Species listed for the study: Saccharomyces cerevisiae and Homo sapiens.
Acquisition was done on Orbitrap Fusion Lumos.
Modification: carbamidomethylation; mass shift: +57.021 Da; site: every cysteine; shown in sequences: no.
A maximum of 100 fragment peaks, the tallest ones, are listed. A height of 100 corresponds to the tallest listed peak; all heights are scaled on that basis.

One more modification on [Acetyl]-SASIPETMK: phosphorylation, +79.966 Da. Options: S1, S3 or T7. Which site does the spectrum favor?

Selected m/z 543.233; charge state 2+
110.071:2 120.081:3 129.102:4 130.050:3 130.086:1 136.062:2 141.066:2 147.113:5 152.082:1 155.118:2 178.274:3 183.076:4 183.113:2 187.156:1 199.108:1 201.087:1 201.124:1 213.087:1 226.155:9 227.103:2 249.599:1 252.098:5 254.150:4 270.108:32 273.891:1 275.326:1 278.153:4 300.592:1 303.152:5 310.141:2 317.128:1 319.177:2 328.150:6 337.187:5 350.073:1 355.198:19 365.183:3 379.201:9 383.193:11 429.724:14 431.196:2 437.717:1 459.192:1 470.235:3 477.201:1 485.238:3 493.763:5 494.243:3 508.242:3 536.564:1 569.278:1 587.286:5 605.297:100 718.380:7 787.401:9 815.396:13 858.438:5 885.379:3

Agreement with b1+ at 130.050, b2+ at 201.087 and y7+ at 885.379 is found for S3 but not for S1. S3 fits y3+ at 379.201, y5+ at 605.297 and y6+ at 718.380; the alternative, T7, fails to. The site turns out to be S3: [Acetyl]-SAS[Phospho]IPETMK.

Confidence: firm
Ion assignments:
| m/z | ion |
|---|---|
| 147.113 | y1+ |
| 278.153 | y2+ |
| 379.201 | y3+ |
| 508.242 | y4+ |
| 605.297 | y5+ |
| 303.152 | y5++ |
| 718.380 | y6+ |
| 885.379 | y7+ |
| 130.050 | b1+ |
| 201.087 | b2+ |
| 129.102 | y1-H2O+ |
| 130.086 | y1-NH3+ |
| 587.286 | y5-H2O+ |
| 787.401 | y7-H3PO4+ |
| 858.438 | y8-H3PO4+ |
| 429.724 | y8-H3PO4++ |
| 183.076 | b2-H2O+ |
| 270.108 | b3-H3PO4+ |
| 350.073 | b3-H2O+ |
| 383.193 | b4-H3PO4+ |
| 494.243 | p-H3PO4++ |
| 199.108 | internal PE-CO |
| 227.103 | internal PE |
| 310.141 | internal PET-H2O |
| 328.150 | internal PET |
| 459.192 | internal PETM |